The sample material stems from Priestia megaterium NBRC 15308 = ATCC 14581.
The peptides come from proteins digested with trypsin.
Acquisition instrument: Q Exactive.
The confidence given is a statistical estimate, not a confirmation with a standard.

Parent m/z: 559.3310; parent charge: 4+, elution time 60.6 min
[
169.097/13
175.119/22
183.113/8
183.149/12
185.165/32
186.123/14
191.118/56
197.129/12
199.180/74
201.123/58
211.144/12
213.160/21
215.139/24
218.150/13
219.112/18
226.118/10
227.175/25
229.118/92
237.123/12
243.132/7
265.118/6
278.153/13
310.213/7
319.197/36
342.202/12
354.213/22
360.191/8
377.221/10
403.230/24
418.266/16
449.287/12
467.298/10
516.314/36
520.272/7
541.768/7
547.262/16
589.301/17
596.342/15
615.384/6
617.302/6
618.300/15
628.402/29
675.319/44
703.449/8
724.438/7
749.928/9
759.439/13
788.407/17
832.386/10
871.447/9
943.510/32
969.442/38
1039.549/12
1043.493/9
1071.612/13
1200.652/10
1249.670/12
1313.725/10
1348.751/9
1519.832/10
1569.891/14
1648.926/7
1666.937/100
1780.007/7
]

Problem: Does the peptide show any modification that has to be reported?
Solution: Modifications to report: none.

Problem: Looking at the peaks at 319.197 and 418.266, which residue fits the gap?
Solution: The residue matching the gap of 99.069 is valine (V), residue mass 99.068.

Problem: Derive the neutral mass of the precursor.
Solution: The neutral mass is 2233.295 Da, from (m/z − 1.00728) × 4.

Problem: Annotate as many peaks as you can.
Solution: 218.150 (y2 +AK), 319.197 (y3 +T), 418.266 (y4 +V), 628.402 (y6 +PI), 943.510 (y9 +GEE), 1071.612 (y10 +K), 1200.652 (y11 +E), 1313.725 (y12 +L), 749.928 (y14++ +GK), 1569.891 (y15 +A), 1666.937 (y16 +P), 1780.007 (y17 +I), 227.175 (b2 +IL), 201.123 (y2-NH3), 1648.926 (y16-H2O), 199.180 (a2), 226.118 (internal PAG), 310.213 (internal PIV), 342.202 (internal LVE), 354.213 (internal PAGK), 467.298 (internal PAGKL), 596.342 (internal PAGKLE)

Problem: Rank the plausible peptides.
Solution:
#1 ILVEIPAGKLEKGEEPIVTAK (99%)
Another precursor seems to contribute: AFITYLHENPDVMK (3+), giving 219.112 (b2), 278.153 (y2), 377.221 (y3), 589.301 (y5), 832.386 (y7), 969.442 (y8)